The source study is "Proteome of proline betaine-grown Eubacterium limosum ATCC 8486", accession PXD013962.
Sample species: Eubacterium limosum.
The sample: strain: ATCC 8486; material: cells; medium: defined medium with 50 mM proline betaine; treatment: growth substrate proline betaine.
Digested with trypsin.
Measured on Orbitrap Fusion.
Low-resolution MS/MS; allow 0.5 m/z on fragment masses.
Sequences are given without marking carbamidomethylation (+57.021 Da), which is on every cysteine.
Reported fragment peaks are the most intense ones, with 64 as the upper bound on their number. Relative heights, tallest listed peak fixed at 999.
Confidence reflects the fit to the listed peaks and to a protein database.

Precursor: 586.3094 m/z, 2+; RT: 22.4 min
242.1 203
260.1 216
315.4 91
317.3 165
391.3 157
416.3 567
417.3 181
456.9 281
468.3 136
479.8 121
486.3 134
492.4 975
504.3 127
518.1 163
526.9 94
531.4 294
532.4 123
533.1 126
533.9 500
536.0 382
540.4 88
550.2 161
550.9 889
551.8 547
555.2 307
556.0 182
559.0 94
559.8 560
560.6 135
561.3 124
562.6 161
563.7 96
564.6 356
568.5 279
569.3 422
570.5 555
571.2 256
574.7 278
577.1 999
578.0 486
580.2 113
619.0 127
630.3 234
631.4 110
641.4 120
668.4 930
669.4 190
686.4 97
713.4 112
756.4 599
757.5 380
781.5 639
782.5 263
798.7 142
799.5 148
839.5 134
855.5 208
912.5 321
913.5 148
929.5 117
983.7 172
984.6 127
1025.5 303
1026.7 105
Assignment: TSAMLHDVGIK
Confidence in the match: very high
Molecular formula: C50H86N14O16S; Monoisotopic mass: 1170.6067 Da; Bond coverage: 8 of 10; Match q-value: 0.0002; Observed mass: 1170.604 Da
Fragment matches:
317.3 y3
416.3 y4
531.4 y5
668.4 y6
781.5 y7
983.7 y9
492.4 y9++
536.0 y10++
504.3 b5
641.4 b6
756.4 b7
855.5 b8
1025.5 b10
242.1 b3-H2O
486.3 b5-H2O
260.1 b3 or y2
391.3 b4 or y7++
456.9 y8++ or b9++
912.5 y8 or b9
577.1 precursor-H2O++
417.3 y4 13C
532.4 y5 13C
669.4 y6 13C
757.5 b7 13C
782.5 y7 13C
984.6 y9 13C
1026.7 b10 13C